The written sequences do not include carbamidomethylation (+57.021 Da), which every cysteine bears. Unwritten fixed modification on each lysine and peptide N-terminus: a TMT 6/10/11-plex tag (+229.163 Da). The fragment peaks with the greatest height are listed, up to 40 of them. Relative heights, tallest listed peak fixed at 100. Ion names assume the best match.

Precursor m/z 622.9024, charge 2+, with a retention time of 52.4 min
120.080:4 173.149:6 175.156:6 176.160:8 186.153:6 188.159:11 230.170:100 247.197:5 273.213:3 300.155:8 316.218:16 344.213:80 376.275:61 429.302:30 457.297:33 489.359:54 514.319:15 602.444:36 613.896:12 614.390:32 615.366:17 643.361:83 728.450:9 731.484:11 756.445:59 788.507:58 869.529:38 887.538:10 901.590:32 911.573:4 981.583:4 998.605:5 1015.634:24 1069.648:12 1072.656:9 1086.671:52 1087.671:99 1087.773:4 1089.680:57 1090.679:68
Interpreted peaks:
376.275  y1 +K
489.359  y2 +L
602.444  y3 +I
731.484  y4 +E
788.507  y5 +G
901.590  y6 +L
344.213  b1 +N
457.297  b2 +L
514.319  b3 +G
643.361  b4 +E
756.445  b5 +I
869.529  b6 +L
316.218  a1
429.302  a2
615.366  a4
728.450  a5
613.896  precursor-H2O++
614.390  precursor-NH3++
300.155  int(LGE)
230.170  tag ion
First choice: NLGEILK - 0.99
Formula: C51[13C]8H103N11[15N]2O15; Precursor mass error: -0.3 ppm; Explained intensity: 66%; Bonds covered: 6 of 6; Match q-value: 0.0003; Precursor neutral mass: 1243.790 Da

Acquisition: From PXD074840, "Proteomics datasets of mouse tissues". Origin (species): Mus musculus. Experimental condition: strain: C57BL/6N; sex: male and female mixed in TMT set. Digestion was done with trypsin. Mass spectrometer: Orbitrap Exploris 240. Fragmentation method: HCD.